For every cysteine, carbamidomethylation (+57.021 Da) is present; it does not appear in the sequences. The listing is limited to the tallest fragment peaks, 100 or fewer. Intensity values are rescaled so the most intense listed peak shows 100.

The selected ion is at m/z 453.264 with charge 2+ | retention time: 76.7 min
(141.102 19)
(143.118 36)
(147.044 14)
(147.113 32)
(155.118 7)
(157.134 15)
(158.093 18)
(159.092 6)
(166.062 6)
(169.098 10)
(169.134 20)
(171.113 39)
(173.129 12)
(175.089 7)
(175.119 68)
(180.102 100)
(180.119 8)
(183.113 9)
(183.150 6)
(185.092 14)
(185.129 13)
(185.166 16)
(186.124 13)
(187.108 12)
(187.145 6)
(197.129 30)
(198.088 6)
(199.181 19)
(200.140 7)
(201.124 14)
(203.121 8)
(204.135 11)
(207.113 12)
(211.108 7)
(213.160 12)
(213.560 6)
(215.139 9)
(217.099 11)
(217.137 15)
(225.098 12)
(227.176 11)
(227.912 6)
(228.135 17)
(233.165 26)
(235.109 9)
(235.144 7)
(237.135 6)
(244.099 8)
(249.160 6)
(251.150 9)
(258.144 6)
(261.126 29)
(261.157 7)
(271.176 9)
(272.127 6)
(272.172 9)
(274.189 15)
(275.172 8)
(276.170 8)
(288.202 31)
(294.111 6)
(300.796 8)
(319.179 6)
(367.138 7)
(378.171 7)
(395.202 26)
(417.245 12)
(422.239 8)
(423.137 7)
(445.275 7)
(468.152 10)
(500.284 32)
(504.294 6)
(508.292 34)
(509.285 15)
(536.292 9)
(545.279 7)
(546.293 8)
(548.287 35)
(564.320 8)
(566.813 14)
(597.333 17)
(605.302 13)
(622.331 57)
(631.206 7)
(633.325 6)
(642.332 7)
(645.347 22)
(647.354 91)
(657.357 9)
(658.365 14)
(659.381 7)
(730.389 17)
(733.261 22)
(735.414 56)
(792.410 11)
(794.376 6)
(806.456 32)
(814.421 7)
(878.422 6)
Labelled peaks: a2 = 143.118, y1-NH3 = 158.093, b2 = 171.113, y1 = 175.119, y3 = 395.202, y4 = 508.292, y5-NH3 = 605.302, y5 = 622.331, y6 = 735.414, y7 = 806.456
Possible identities:
* VAINLGYR, 99%
Formula: C41H68N12O11
Monoisotopic mass: 904.5131 Da
Bond coverage: 6 of 7
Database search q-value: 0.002
Measured neutral mass: 904.513 Da

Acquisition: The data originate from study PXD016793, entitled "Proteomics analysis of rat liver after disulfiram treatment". The sample was prepared from Rattus norvegicus. Recorded for this sample: strain: Sprague-Dawley; material: liver; treatment: disulfiram; dose: 100 mg/kg body weight; medium: standard diet; time: 12 weeks. Digestion: trypsin. Fragment spectra were generated by HCD and measured on Q Exactive.